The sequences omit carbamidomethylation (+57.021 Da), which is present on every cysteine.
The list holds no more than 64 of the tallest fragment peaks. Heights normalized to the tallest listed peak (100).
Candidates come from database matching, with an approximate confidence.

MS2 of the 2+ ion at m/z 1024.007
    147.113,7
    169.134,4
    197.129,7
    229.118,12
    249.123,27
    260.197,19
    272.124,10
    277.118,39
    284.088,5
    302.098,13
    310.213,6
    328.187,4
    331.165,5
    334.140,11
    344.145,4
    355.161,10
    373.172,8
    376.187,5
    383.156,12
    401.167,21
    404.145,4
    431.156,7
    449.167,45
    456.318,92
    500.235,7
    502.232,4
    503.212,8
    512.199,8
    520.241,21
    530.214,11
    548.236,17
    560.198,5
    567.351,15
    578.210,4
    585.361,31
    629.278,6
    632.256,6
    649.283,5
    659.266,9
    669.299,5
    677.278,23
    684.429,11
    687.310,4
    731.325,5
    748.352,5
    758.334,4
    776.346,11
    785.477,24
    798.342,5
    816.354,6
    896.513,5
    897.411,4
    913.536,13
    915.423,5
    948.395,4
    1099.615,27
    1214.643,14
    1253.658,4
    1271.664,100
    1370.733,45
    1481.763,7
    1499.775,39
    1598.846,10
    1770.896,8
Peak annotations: 147.113 y(1); 260.197 y(2); 456.318 y(4); 585.361 y(5); 684.429 y(6); 785.477 y(7); 913.536 y(8); 1099.615 y(9); 1214.643 y(10); 1271.664 y(11); 1370.733 y(12); 1499.775 y(13); 1598.846 y(14); 1770.896 y(16); 277.118 b(2); 334.140 b(3); 449.167 b(4); 548.236 b(5); 677.278 b(6); 776.346 b(7); 948.395 b(9); 567.351 y(5)-H2O; 896.513 y(8)-NH3; 1253.658 y(11)-H2O; 1481.763 y(13)-H2O; 431.156 b(4)-H2O; 659.266 b(6)-H2O; 758.334 b(7)-H2O; 249.123 a(2); 520.241 a(5); 649.283 a(6); 748.352 a(7); 169.134 internal PV-CO; 197.129 internal PV; 229.118 internal VE; 272.124 internal GDV; 284.088 internal EGD-H2O; 302.098 internal EGD; 310.213 internal PVL; 328.187 internal VEV; 344.145 internal DVE; 401.167 internal EGDV
Top candidate: FEGDVEVGDWQTVEPVLK (confidence 99%)
Modifications: none
Monoisotopic mass: 2045.9946 Da
Matched intensity: 85%
Cleavages seen: 15 of 17
Source protein: Phosphoribosyl-AMP cyclohydrolase (hisI, Q0K694)
Location: 108-125
Taxon: Cupriavidus necator

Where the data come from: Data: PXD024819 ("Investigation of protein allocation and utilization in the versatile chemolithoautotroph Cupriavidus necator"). Biological source: Cupriavidus necator H16. Experimental condition: strain: H16 (DSM 428); genome: GCA_000009285.2; material: whole cells; setting: chemostat steady state; medium: minimal medium, ammonium limitation (fructose carbon source); dilution rate: 0.25 per hour. Proteolysis: trypsin. MS/MS on Q Exactive HF, fragmentation by HCD.